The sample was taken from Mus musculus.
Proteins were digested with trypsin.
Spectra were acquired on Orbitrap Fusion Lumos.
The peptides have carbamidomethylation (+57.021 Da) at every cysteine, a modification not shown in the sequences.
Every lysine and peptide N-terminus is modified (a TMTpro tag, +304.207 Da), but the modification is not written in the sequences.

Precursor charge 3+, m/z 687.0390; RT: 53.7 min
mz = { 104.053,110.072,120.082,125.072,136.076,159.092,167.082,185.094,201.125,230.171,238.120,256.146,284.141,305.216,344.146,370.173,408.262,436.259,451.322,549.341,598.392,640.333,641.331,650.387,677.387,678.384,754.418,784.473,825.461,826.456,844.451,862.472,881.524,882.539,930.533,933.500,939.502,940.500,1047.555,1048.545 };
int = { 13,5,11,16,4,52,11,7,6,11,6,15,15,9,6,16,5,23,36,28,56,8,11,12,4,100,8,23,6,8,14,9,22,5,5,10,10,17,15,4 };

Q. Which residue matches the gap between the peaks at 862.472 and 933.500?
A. A gap of 71.028 fits alanine (A), residue mass 71.037.

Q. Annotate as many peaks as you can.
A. b3 678.384 | y2 598.392 | imm. W 159.092 | y1 451.322 | b2 549.341 | y3 784.473 | b1 436.259 | y4 881.524 | internal PSAN 370.173 | b7 1047.555 | internal PW 284.141 | internal PW-CO 256.146 | imm. M 104.053 | a3 650.387 | internal PS-H2O 167.082 | imm. F 120.082 | b6 933.500 | b5 862.472 | cleaved tag 305.216 | internal PS 185.094 | a1 408.262

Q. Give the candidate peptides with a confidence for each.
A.
  MLEPSANMPWFK [99%]

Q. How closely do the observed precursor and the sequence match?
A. Taking 687.0382 as the calculated m/z, the error equals +1.2 ppm.

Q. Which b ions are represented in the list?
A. b1, b2, b3, b5, b6 and b7.

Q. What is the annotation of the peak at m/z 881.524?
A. Ion: y4. m/z: 881.524. Corresponds to the last 4 residues (PWFK), charge 1+.